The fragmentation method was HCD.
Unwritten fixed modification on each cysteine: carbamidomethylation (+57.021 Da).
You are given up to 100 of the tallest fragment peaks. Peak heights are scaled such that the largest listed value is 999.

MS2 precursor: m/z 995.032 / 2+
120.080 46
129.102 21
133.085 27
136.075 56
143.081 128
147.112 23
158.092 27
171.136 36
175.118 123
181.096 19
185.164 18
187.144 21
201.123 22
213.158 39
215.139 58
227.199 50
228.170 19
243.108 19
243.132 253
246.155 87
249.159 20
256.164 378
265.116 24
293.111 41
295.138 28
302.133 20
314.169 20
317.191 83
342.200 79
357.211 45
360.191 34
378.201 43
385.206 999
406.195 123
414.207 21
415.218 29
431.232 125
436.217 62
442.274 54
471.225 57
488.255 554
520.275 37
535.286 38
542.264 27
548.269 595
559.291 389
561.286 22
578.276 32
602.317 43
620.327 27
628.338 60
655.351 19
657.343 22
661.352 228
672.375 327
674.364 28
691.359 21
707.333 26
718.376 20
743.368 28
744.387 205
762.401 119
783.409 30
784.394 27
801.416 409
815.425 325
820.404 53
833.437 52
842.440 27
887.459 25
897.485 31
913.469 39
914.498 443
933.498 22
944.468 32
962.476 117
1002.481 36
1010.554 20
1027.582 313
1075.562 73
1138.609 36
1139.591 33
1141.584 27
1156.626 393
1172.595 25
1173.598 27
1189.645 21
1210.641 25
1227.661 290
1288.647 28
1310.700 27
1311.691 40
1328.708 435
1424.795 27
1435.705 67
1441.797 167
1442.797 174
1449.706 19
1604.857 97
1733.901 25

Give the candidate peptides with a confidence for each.
[Carbamyl]-VLEYLTAEILELAGNAAR (99%)

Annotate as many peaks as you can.
ion	m/z
b3+	385.21
b4+	548.27
y5+	488.26
y9+	914.50
y13+	1328.71
y8+	801.42
y11+	1156.63
y6+	559.29
b2+	256.16
y7+	672.38
b7-H2O+	815.43
y10+	1027.58
y12+	1227.66
int(LE)	243.13
b5+	661.35
b6-H2O+	744.39
y14+ isotope	1442.80
y14+	1441.80
b1+	143.08
y4+	431.23
int(LEY)	406.20
y1+	175.12
b6+	762.40
b8+	962.48
y15+	1604.86
y2+	246.16
y3+	317.19
b9+	1075.56
int(LT)	215.14
y5-NH3+	471.23
Imm-Y	136.08
b7+	833.44
a3+	357.21
int(YLT)	378.20
int(EY)	293.11
y13-NH3+	1311.69
a4+	520.28
y11-H2O+	1138.61
int(YLT-H2O)	360.19
y11-NH3+	1139.59
b8-H2O+	944.47
y8-H2O+	783.41
int(LTAE)	415.22
y8-NH3+	784.39
y6-NH3+	542.26
y1-NH3+	158.09
y13-H2O+	1310.70
y12-NH3+	1210.64
y16+	1733.90
int(EY-CO)	265.12
y4-NH3+	414.21
int(LT-CO)	187.14
int(AEI)	314.17
y10-NH3+	1010.55
int(TAE)	302.13
int(AGN)	243.11
a2+	228.17
y7-NH3+	655.35

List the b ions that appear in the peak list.
b1, b2, b3, b4, b5, b6, b7, b8 and b9.